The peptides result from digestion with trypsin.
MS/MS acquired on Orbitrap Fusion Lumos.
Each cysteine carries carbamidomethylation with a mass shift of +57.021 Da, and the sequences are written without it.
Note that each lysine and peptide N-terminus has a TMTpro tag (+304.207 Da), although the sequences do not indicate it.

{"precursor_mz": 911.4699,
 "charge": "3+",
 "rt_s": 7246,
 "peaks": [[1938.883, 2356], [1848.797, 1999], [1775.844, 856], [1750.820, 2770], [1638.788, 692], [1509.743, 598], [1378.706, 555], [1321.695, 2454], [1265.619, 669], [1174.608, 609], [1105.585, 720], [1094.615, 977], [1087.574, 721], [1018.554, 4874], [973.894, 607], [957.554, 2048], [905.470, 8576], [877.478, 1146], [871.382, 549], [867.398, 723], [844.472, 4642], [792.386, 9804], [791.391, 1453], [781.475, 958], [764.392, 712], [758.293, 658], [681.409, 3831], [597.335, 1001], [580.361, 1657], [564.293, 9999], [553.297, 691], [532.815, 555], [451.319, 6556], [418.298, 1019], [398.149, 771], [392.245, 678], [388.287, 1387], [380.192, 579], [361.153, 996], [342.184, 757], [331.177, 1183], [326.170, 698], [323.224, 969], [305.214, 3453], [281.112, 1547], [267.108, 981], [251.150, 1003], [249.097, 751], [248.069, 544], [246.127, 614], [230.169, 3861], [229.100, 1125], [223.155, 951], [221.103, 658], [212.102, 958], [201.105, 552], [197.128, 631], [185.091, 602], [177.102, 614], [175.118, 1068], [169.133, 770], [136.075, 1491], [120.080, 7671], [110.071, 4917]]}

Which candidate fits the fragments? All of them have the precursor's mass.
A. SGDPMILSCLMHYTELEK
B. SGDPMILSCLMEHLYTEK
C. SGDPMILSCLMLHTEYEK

B. Matched b and y ions per candidate: 11 for A, 17 for B and 11 for C.

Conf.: very strong, 99%
Marked peaks:
  110.071 Imm-H
  136.075 Imm-Y
  201.105 int. PM-CO
  223.155 int. HL-CO
  229.100 int. PM
  248.069 int. SC
  249.097 int. EH-H2O
  251.150 int. HL
  267.108 int. EH
  305.214 tag ion
  342.184 int. PMI
  361.153 int. LSC
  380.192 int. EHL
  392.245 b1+
  398.149 int. MEH
  451.319 y1+
  564.293 b3+
  580.361 y2+
  681.409 y3+
  764.392 a5+
  792.386 b5+
  844.472 y4+
  877.478 a6+
  905.470 b6+
  957.554 y5+
  1018.554 b7+
  1087.574 b8-H2O+
  1094.615 y6+
  1105.585 b8+
  1265.619 b9+
  1378.706 b10+
  1509.743 b11+
  1638.788 b12+
  1775.844 b13+